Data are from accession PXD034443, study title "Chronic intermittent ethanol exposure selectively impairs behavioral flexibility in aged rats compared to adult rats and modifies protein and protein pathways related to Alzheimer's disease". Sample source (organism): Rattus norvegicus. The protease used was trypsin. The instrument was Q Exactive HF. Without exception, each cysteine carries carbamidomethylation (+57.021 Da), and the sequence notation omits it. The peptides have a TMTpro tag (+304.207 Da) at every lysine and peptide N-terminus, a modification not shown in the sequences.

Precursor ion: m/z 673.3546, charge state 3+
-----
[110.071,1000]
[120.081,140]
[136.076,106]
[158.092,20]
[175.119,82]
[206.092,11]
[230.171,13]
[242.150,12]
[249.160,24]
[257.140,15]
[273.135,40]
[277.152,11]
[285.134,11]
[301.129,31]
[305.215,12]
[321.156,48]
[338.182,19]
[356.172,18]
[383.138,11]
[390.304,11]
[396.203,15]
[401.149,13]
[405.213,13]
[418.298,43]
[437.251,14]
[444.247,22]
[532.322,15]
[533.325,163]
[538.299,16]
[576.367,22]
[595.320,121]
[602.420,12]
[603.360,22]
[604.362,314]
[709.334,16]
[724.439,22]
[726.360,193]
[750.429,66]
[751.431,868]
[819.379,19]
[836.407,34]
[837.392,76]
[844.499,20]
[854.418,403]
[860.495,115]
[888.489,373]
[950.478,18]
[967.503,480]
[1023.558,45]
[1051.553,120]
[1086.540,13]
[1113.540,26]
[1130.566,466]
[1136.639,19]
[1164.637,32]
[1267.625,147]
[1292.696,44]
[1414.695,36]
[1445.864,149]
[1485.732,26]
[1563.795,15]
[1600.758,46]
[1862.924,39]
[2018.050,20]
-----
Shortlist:
#1 IDAFHYIQMGTVYR (confidence 0.99)
Chemical formula: C87[13C]7H141N21[15N]2O24S
Backbone bonds with an ion: 13 of 13
Residues whose order the peaks leave open: none
Identified fragments: 175.119: y1; 338.182: y2; 437.251: y3; 538.299: y4; 595.320: y5; 726.360: y6; 854.418: y7; 967.503: y8; 1130.566: y9; 1267.625: y10; 1414.695: y11; 1485.732: y12; 1600.758: y13; 418.298: b1; 533.325: b2; 604.362: b3; 751.431: b4; 888.489: b5; 1051.553: b6; 1164.637: b7; 1292.696: b8; 158.092: y1-NH3; 321.156: y2-NH3; 709.334: y6-NH3; 836.407: y7-H2O; 837.392: y7-NH3; 950.478: y8-NH3; 1113.540: y9-NH3; 1563.795: b11-H2O; 390.304: a1; 576.367: a3; 860.495: a5; 1023.558: a6; 1136.639: a7; 2018.050: precursor; 242.150: int. IQ; 257.140: int. FH-CO; 273.135: int. HY-CO; 285.134: int. FH; 301.129: int. HY; 356.172: int. AFH; 405.213: int. YIQ; 110.071: imm. H; 120.081: imm. F; 136.076: imm. Y; 305.215: intact tag